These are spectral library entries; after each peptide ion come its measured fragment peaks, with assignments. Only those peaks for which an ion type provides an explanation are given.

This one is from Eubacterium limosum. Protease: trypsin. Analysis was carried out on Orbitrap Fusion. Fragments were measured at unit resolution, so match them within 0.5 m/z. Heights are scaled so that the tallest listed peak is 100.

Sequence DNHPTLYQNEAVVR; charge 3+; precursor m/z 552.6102
274.1; 25 (y2+)
373.2; 51 (y3+)
408.3; 20 (y7++)
444.3; 95 (y4+)
445.2; 29 (y4+ 13C)
485.2; 91 (b8++)
489.8; 36 (y8++)
542.5; 28 (b9++)
546.2; 43 (y9++)
573.2; 17 (y5+)
606.9; 100 (b10++)
642.5; 56 (b11++)
678.3; 26 (b6+)
687.3; 44 (y6+)
691.9; 23 (b12++)
841.4; 28 (b7+)
842.4; 14 (b7+ 13C)
P(correct): 99%

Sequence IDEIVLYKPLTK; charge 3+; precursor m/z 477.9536
201.3; 3 (a2+)
229.1; 8 (b2+)
358.1; 3 (b3+)
538.1; 7 (y9++)
602.6; 72 (y10++)
651.1; 3 (y11-H2O++)
660.2; 100 (y11++)
P(correct): 99%

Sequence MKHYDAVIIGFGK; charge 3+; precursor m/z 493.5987
408.2; 62 (y4+)
409.3; 23 (y4+ 13C)
423.3; 100 (b7++)
460.2; 26 (y9++)
479.9; 90 (b8++)
521.2; 74 (y5+)
522.3; 19 (y5+ 13C)
536.3; 40 (b9++)
634.3; 51 (y6+)
635.3; 17 (y6+ 13C)
733.5; 7 (y7+)
845.3; 13 (b7+)
P(correct): 99%